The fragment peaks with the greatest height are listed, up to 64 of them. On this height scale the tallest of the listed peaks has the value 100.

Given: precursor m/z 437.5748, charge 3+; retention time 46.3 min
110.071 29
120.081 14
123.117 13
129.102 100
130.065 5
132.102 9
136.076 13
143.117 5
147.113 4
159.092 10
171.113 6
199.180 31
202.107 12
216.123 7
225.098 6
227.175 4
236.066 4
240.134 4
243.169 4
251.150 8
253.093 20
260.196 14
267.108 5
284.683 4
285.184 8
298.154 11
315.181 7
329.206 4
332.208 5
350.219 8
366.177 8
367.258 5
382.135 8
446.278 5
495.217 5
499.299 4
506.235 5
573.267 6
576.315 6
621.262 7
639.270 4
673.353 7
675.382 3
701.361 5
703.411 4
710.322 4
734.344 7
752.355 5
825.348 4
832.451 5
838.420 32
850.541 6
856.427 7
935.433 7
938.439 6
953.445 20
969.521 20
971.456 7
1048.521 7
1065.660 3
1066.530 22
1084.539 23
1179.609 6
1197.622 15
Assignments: {"199.180": "a2", "110.071": "imm H", "1084.539": "y8", "1066.530": "y8-H2O", "969.521": "y7", "1197.622": "y9", "260.196": "y2", "159.092": "imm W", "132.102": "y1", "382.135": "internal-DHE", "366.177": "internal-LDH", "1179.609": "b9", "573.267": "internal-EKEW", "446.278": "y3", "832.451": "y6", "495.217": "internal-LDHE", "703.411": "y5", "240.134": "b4++", "227.175": "b2", "243.169": "y2-NH3"}
Shortlist:
- LLDHEKEWKL (0.99)
Matched intensity: 35% | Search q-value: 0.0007 | From protein: Arginine--tRNA ligase, cytoplasmic (RARS1, P54136) | Protein positions: 565-574 | Neutral mass: 1309.703 Da | Residues whose order the peaks leave open: K6-E7

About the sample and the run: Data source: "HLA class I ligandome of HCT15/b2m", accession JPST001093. The specimen is from Homo sapiens. Immunopeptidomics study profiling the HLA class I ligandome (peptides presented by HLA class I) of the colorectal cancer cell line HCT15 carrying beta-2-microglobulin (HCT15/b2m). HLA class I complexes were immunoprecipitated with the W6/32 antibody and the eluted peptides analysed by LC-MS/MS; a single run is deposited. The peptides under study were measured in the absence of a protease digestion step. MS/MS acquired on Q Exactive.